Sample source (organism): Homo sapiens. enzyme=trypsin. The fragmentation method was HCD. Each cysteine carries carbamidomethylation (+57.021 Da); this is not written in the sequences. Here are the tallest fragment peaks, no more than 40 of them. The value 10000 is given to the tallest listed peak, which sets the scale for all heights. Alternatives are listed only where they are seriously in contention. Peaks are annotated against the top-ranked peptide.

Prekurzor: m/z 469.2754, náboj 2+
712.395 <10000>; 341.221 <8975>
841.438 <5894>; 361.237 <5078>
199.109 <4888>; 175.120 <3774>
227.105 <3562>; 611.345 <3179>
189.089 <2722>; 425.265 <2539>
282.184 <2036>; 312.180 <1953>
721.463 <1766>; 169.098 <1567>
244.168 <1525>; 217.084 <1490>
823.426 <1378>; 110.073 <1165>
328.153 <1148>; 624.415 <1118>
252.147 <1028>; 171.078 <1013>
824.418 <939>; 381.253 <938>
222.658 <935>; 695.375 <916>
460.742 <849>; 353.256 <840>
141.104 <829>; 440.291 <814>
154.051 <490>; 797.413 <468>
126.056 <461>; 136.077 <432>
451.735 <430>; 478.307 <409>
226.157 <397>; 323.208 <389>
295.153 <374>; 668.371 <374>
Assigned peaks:
mz,ion
244.168,y2
341.221,y3
440.291,y4
624.415,y6
721.463,y7
361.237,y7(2+)
217.084,b2
226.157,y2-18
189.089,a2
282.184,internal-PAL
381.253,internal-PALV
478.307,internal-PALVP
Best match: SEPALVPPK (prob. 99%)
Error: +8.8 ppm
Matched intensity: 34%
Protein match: Protein prenyltransferase alpha subunit repeat-containing protein 1 (PTAR1, Q7Z6K3)
Residues: 265-273